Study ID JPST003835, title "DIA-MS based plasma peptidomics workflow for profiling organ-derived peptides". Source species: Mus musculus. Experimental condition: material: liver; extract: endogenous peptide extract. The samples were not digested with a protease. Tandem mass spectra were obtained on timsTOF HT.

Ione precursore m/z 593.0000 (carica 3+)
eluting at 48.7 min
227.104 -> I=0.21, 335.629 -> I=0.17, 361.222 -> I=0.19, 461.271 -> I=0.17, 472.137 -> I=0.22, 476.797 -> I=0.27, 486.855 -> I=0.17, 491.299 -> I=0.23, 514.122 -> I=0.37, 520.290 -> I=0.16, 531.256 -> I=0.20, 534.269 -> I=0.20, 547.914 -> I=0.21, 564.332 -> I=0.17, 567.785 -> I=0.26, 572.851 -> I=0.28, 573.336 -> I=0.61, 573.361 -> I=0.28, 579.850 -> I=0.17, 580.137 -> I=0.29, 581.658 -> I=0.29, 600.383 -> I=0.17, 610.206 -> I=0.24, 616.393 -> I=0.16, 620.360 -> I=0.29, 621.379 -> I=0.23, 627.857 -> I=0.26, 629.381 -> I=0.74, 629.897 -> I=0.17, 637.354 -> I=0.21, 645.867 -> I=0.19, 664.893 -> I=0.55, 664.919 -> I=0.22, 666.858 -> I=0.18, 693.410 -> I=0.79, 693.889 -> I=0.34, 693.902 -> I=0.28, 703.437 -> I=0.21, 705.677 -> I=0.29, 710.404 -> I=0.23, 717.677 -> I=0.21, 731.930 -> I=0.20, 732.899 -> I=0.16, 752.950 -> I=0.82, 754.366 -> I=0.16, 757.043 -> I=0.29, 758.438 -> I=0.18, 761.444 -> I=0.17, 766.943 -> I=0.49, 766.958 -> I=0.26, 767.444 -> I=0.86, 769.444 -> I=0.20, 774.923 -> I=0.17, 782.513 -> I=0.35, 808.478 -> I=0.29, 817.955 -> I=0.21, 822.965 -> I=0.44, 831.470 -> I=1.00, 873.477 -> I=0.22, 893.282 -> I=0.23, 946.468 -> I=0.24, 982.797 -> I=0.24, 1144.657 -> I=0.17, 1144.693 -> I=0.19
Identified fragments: 227.104: y(2)-18; 564.332: b(10)-17(2+); 572.851: b(10)(2+); 629.381: b(11)(2+); 664.893: b(12)(2+); 693.410: b(13)(2+); 732.899: y(13)(2+); 758.438: b(14)-17(2+); 766.943: b(14)(2+); 767.444: b(14)(2+) iso1; 782.513: b(7); 822.965: b(15)-17(2+); 831.470: b(15)(2+); 1144.657: b(10)
Peptide matches:
- AKLKEIVTNFLAGFEP: 0.99
Formula: C84H133N19O23 | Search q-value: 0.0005 | Species: Mus musculus | Neutral mass: 1775.978 Da